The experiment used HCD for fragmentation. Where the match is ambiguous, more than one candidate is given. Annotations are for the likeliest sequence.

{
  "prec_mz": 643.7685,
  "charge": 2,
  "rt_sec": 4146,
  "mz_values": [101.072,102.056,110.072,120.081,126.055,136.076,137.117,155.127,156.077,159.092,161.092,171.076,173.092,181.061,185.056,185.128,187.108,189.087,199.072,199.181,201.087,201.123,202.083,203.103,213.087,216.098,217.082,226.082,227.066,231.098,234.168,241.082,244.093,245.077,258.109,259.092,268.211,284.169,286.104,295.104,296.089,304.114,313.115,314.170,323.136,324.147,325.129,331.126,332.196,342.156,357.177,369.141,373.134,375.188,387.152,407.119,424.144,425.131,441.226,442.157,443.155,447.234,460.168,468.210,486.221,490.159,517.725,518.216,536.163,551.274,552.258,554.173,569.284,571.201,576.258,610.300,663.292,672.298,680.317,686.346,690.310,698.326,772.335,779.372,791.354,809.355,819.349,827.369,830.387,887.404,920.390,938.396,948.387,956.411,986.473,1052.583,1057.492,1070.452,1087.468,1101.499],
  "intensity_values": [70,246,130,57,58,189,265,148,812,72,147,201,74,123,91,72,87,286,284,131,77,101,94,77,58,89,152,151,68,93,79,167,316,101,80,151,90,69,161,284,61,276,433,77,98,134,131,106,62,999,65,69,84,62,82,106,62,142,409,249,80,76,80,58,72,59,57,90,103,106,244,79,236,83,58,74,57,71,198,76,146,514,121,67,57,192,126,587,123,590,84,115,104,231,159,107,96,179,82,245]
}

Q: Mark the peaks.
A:
y1 +H: 156.077
y2 +W: 342.156
y3 +V: 441.226
y4 +Q: 569.284
y5 +E: 698.326
y6 +E: 827.369
y7 +E: 956.411
y8 +N: 1070.452
b2 +ES: 217.082
b3 +N: 331.126
b4 +E: 460.168
y2-H2O: 324.147
y4-H2O: 551.274
y4-NH3: 552.258
y5-H2O: 680.317
y6-H2O: 809.355
y7-H2O: 938.396
b2-H2O: 199.072
b3-H2O: 313.115
b4-H2O: 442.157
b5-H2O: 571.201
a1: 102.056
a2: 189.087
int. SN: 202.083
int. NE-CO: 216.098
int. NE-H2O: 226.082
int. EE-CO: 231.098
int. EE-H2O: 241.082
int. NE: 244.093
int. EQ: 258.109
int. EE: 259.092
int. EQV: 357.177
int. EEQ-H2O: 369.141
int. NEE: 373.134
int. EEQ: 387.152
int. EEQV: 486.221
immonium Q: 101.072
immonium H: 110.072
immonium W: 159.092

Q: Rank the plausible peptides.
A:
1. ESNEEEQVWH [confident]